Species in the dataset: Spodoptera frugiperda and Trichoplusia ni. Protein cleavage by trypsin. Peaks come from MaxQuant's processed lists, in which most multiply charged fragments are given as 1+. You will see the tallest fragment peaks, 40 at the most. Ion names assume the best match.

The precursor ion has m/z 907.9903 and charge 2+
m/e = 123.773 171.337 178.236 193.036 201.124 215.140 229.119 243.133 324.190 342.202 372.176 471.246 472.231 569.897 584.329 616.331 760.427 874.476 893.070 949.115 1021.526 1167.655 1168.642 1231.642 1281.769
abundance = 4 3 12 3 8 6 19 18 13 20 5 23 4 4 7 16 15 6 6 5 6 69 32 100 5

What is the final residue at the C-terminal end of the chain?
R (arginine).

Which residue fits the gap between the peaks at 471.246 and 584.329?
The distance between the peaks is 113.083, which fits the residue mass of leucine or isoleucine (L/I), 113.084.

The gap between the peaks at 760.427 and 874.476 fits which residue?
They sit 114.049 apart, and that matches asparagine (N) (residue mass 114.043).

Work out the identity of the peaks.
760.427,y6
874.476,y7
1021.526,y8
1231.642,y10
616.331,y10(2+)
229.119,b2
342.202,b3
471.246,b4
584.329,b5
1167.655,y10-CH4SO
324.190,b3-H2O
201.124,a2
215.140,int. IE-CO
243.133,int. IE

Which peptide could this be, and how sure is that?
1. EVIELPLM(+15.99)NPELFVR (near certain, 99%)

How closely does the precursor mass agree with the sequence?
The mass error is +0.7 ppm, as the calculated m/z is 907.9897.